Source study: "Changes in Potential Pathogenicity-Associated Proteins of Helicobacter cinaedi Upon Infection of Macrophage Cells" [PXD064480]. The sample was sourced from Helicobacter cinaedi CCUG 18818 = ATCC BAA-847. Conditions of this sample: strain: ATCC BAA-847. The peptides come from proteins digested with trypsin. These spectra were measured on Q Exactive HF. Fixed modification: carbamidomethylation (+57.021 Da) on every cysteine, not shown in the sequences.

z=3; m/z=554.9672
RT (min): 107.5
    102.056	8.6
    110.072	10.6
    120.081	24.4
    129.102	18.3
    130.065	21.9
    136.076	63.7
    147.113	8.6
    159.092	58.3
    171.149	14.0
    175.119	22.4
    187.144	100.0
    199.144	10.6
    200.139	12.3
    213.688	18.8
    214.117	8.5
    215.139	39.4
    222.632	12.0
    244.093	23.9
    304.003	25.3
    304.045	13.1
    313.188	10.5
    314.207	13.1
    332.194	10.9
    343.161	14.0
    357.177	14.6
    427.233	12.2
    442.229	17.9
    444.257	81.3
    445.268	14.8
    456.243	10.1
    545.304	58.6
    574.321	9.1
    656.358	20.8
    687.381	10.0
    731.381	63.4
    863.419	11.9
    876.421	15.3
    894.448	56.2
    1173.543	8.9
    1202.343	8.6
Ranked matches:
1) TIVVNEIYWTPTAR (confidence 99%)
Chemical formula: C77H119N19O22
Calculated mass: 1661.8777 Da
Error: +1.2 ppm
Intensity explained: 75%
Bond coverage: 8 of 13
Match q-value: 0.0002
Protein match: Biotin sulfoxide reductase (bisC, A0AAI8MPH3)
Protein positions: 500-513
Taxon: Helicobacter cinaedi
Explained peaks:
102.056 → immonium E
136.076 → immonium Y
159.092 → immonium W
171.149 → int(VV-CO)
175.119 → y1
187.144 → a2
199.144 → int(VV)
214.117 → y4-NH3 2+
215.139 → b2
222.632 → y4 2+
244.093 → int(NE)
313.188 → int(VVN)
314.207 → b3
343.161 → int(VNE)
357.177 → int(NEI)
427.233 → y4-NH3
442.229 → int(VVNE)
444.257 → y4
456.243 → int(VNEI)
545.304 → y5
656.358 → b6
731.381 → y6
894.448 → y7